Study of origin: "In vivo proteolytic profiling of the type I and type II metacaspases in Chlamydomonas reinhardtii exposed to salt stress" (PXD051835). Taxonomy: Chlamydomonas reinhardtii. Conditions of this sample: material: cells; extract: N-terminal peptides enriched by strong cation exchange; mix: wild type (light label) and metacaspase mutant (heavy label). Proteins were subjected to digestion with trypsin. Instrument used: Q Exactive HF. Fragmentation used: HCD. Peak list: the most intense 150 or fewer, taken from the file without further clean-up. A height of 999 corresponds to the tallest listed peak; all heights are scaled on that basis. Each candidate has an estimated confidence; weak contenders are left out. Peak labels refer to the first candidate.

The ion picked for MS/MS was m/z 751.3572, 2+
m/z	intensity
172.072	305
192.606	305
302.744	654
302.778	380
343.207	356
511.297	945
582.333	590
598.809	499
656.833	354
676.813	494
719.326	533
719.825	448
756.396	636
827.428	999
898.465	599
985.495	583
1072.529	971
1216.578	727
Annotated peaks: b2 172.072, y3 343.207, y5 511.297, y6 582.333, y8 756.396, y9 827.428, y10 898.465, y11 985.495, y12 1072.529, y14 1216.578
Peptide: NGNGSSSAASSAPAPAR
ID confidence: almost certain, 99%
Modifications: none | Molecular formula: C58H96N22O25 | Matched intensity: 65% | Cleavages seen: 10 of 16 | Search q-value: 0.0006 | Measured neutral mass: 1500.700 Da